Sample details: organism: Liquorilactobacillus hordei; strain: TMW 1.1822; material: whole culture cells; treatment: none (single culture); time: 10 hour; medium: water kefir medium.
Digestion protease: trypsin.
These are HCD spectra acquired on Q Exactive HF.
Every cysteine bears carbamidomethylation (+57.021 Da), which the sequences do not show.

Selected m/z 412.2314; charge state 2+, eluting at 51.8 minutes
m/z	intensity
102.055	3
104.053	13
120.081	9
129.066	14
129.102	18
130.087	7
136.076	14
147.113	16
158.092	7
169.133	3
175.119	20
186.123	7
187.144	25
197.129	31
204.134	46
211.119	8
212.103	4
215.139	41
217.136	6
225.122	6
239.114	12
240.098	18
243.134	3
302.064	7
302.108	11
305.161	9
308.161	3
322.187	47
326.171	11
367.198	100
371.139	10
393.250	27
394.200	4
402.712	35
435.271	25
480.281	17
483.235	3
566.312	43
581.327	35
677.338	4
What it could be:
  ELTIYGK | 99%
Modified residues: none; Chemical formula: C38H62N8O12; Error: -0.6 ppm; Backbone bonds with an ion: 5 of 6; Protein match: ATP-dependent DNA helicase RecG (BSQ49_07605, A0A3Q8CYU2); Residues: 111-117; Precursor neutral mass: 822.448 Da
Fragment matches:
102.055	3	a1
104.053	13	unknown
120.081	9	unknown
129.066	14	unknown
129.102	18	y1-H2O
130.087	7	y1-NH3
136.076	14	immonium Y
147.113	16	y1
158.092	7	unknown
169.133	3	unknown
175.119	20	unknown
186.123	7	y2-H2O
187.144	25	unknown
197.129	31	unknown
204.134	46	y2
211.119	8	unknown
212.103	4	unknown
215.139	41	a2
217.136	6	unknown
225.122	6	b2-H2O
239.114	12	unknown
240.098	18	unknown
243.134	3	b2
302.064	7	unknown
302.108	11	unknown
305.161	9	unknown
308.161	3	unknown
322.187	47	unknown
326.171	11	b3-H2O
367.198	100	y3
371.139	10	unknown
393.250	27	unknown
394.200	4	unknown
402.712	35	unknown
435.271	25	unknown
480.281	17	y4
483.235	3	unknown
566.312	43	unknown
581.327	35	y5
677.338	4	unknown